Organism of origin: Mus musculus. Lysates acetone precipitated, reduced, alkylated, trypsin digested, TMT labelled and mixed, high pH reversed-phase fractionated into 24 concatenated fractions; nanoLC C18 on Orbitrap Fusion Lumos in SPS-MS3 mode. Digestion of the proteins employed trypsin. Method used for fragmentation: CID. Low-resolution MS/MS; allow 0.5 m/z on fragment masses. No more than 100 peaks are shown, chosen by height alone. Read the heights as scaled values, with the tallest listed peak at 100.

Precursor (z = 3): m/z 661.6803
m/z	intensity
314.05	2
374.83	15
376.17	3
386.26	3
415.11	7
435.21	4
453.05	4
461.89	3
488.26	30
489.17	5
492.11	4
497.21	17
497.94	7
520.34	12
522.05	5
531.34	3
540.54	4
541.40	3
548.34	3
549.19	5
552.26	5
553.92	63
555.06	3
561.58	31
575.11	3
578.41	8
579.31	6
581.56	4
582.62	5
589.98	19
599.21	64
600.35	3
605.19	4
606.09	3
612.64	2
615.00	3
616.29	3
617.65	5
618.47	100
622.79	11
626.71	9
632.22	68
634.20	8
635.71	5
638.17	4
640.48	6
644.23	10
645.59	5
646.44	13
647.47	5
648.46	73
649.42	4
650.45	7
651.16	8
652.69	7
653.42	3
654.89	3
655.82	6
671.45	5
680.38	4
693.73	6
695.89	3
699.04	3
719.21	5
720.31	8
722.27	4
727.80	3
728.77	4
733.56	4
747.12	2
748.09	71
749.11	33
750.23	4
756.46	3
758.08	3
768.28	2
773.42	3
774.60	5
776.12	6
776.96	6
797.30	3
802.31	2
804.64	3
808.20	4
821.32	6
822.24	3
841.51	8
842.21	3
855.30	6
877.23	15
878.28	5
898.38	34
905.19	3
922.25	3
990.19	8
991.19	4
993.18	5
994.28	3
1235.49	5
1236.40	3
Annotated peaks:
435.21 y3
651.16 y5
748.09 y6
374.83 y6²⁺
877.23 y7
990.19 y8
821.32 b5
922.25 b6
497.21 b7²⁺
553.92 b8²⁺
1235.49 b9
618.47 b9²⁺
634.20 y5-NH3
488.26 b7-H2O²⁺
622.79 y11-NH3²⁺ or y11-H2O²⁺
749.11 y6 isotope
822.24 b5 isotope
878.28 y7 isotope
991.19 y8 isotope
1236.40 b9 isotope
Interpretation: (tmt)-SEYLVTALEPESPYR (90%)
Chemical formula: C87[13C]4H140N19[15N]O29; Error: -0.4 ppm; Bonds covered: 7 of 14; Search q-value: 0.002; Protein: Leucine-rich repeat transmembrane protein FLRT3 (Flrt3, Q8BGT1); Organism: Mus musculus